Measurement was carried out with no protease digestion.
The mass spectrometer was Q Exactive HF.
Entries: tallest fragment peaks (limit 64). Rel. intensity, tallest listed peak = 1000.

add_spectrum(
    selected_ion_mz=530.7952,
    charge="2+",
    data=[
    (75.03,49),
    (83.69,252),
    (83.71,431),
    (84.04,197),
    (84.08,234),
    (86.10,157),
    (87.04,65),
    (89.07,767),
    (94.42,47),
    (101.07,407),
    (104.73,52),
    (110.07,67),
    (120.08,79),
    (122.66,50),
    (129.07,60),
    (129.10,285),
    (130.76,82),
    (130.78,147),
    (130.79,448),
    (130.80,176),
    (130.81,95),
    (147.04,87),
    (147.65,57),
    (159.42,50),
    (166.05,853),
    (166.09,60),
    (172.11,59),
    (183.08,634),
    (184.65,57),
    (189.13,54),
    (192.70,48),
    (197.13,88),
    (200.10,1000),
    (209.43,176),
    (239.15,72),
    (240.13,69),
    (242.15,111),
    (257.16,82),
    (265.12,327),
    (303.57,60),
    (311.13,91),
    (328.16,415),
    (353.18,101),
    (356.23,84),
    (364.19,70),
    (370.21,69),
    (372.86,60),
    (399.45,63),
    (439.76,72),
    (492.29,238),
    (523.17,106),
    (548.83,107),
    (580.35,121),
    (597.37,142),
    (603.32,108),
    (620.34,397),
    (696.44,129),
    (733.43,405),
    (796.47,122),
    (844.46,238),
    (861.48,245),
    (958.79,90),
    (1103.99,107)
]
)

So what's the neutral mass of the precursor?
1059.576 Da, found by subtracting 1.00728 from the m/z and multiplying the difference by 2.

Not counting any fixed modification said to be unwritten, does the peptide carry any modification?
Yes, report oxidation on M9.

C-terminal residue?
Methionine, M.

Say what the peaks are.
m/z 200.10: b2
m/z 166.05: y1
m/z 183.08: b2-17
m/z 328.16: b3
m/z 101.07: Imm-Q
m/z 733.43: y6
m/z 620.34: y5
m/z 265.12: y2
m/z 861.48: y7
m/z 844.46: y7-17
m/z 492.29: y4
m/z 84.08: Imm-K-17
m/z 84.04: Imm-Q-17
m/z 86.10: Imm-L/I
m/z 796.47: b7
m/z 242.15: internal-QI
m/z 603.32: y5-17
m/z 311.13: b3-17
m/z 356.23: internal-QKV
m/z 257.16: internal-QK
m/z 439.76: b8-17^2
m/z 364.19: y3
m/z 370.21: internal-QQI
m/z 172.11: a2

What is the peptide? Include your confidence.
AQQIQKVVM[+15.9949]
ID confidence: 99%

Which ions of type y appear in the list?
y1, y2, y3, y4, y5, y6 and y7.

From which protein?
Eukaryotic initiation factor 4A-I (EIF4A1, P60842), residues 113 to 121.

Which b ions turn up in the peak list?
b2, b3 and b7.

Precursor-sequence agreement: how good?
The calculated m/z comes out at 530.7946, for an error of +1.1 ppm.